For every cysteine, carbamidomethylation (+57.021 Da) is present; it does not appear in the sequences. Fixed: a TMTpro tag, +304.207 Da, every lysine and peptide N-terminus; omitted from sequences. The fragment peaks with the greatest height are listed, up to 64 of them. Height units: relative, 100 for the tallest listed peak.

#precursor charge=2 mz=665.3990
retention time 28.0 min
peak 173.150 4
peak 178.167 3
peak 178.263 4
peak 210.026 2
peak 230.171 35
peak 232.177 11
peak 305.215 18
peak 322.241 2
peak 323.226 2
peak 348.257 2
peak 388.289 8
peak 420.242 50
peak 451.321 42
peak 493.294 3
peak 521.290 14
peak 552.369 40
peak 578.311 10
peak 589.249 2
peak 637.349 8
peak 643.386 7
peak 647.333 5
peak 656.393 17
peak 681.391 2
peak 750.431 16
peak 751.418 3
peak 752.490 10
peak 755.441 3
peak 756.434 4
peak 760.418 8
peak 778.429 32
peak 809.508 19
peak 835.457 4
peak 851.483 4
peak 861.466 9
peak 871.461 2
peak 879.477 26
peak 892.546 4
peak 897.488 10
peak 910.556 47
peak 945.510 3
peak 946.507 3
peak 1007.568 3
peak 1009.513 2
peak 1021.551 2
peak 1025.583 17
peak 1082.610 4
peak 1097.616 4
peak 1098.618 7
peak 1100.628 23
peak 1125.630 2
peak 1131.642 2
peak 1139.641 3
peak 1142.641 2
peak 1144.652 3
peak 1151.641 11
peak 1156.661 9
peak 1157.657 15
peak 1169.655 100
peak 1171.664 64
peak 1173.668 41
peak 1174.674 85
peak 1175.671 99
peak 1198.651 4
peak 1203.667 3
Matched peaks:
| m/z | ion |
|---|---|
| 451.321 | y1 +K |
| 552.369 | y2 +T |
| 752.490 | y4 +SL |
| 809.508 | y5 +G |
| 910.556 | y6 +T |
| 420.242 | b1 +D |
| 521.290 | b2 +T |
| 578.311 | b3 +G |
| 778.429 | b5 +SL |
| 879.477 | b6 +T |
| 892.546 | y6-H2O |
| 647.333 | b4-H2O |
| 760.418 | b5-H2O |
| 861.466 | b6-H2O |
| 493.294 | a2 |
| 750.431 | a5 |
| 851.483 | a6 |
| 656.393 | precursor-H2O++ |
| 305.215 | intact tag |
ID: DTGSLTK, 99%
Modified residues: only the fixed ones | Molecular formula: C45[13C]14H102N10[15N]4O19 | Intensity explained: 37% | Bond coverage: 5 of 6 | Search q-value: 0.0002 | Protein: Methionine-R-sulfoxide reductase B2, mitochondrial (Msrb2, Q78J03) | Protein positions: 31-37

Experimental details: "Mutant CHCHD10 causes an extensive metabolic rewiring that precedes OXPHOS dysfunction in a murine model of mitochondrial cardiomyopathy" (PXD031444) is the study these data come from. Origin (species): Mus musculus. Conditions of this sample: material: heart. For digestion, trypsin was used. The mass spectrometer used was Orbitrap Fusion Lumos, with HCD as the fragmentation method.